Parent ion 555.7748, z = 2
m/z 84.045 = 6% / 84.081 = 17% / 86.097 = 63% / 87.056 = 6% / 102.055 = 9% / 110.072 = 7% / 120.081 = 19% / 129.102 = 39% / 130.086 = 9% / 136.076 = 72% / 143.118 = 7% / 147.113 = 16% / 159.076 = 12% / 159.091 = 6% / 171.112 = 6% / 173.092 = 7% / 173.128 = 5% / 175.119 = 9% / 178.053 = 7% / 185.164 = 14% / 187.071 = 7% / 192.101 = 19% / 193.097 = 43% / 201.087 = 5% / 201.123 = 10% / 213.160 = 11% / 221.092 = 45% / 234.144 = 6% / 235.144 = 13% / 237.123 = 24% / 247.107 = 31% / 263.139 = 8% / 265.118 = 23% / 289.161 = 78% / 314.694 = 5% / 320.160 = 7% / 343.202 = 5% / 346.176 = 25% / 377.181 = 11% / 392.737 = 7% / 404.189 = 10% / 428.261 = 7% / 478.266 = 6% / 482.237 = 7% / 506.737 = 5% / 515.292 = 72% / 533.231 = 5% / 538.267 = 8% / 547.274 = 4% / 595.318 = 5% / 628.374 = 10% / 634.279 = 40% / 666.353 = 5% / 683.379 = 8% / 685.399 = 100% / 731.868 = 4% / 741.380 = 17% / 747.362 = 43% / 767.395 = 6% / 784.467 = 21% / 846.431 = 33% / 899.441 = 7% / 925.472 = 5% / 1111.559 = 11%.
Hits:
1) YTVLTEN(deam)NR (0.98)
Chemical formula: C47H75N13O18
Share of listed intensity explained: 41%
Backbone bonds with an ion: 7 of 8
Measured neutral mass: 1109.535 Da
Annotated peaks: 84.045 imm(E-H2O), 86.097 imm(L/I), 87.056 imm(N), 102.055 imm(E), 136.076 imm(Y), 175.119 y1, 237.123 a2, 247.107 b2-H2O, 265.118 b2, 289.161 y2, 346.176 b3-H2O, 404.189 y3, 533.231 y4, 634.279 y5, 747.362 y6, 846.431 y7

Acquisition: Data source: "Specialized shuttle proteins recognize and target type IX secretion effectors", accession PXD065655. Sample species: Flavobacterium johnsoniae. Sample conditions: strain: CJ1827 (streptomycin-resistant derivative of ATCC 17061); material: cell lysate; medium: Casitone Yeast Extract (CYE); extract: anti-GFP co-immunoprecipitation after DSSO cross-linking. Digest: trypsin. These spectra were measured on Q Exactive Plus. Where isotope peaks gave a fragment's charge, it was converted to its singly charged m/z.